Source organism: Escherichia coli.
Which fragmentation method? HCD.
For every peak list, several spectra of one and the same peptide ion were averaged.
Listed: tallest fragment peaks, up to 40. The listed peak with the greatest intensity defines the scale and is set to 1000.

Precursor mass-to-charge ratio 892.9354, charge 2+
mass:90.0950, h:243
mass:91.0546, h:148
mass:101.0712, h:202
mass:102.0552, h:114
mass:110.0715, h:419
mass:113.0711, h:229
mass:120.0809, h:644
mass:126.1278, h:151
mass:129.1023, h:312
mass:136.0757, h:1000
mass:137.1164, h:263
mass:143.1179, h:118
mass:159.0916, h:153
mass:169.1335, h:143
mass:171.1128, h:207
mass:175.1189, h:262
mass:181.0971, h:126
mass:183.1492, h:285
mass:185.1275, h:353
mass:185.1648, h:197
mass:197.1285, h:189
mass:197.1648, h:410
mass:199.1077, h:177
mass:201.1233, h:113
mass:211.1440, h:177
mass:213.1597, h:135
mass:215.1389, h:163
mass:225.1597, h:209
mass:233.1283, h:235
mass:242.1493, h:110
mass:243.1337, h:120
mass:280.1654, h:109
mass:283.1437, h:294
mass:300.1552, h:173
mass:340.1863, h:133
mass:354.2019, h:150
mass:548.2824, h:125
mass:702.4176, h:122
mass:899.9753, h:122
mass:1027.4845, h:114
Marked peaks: 101.0712 is immonium Q; 102.0552 is immonium E; 120.0809 is immonium F; 175.1189 is y1; 548.2824 is y4; 1027.4845 is y9
ID: M[Carbamidomethyl]NQTLLSSFGTPFER
Estimated confidence: 55%
Next best: something else, probability 45%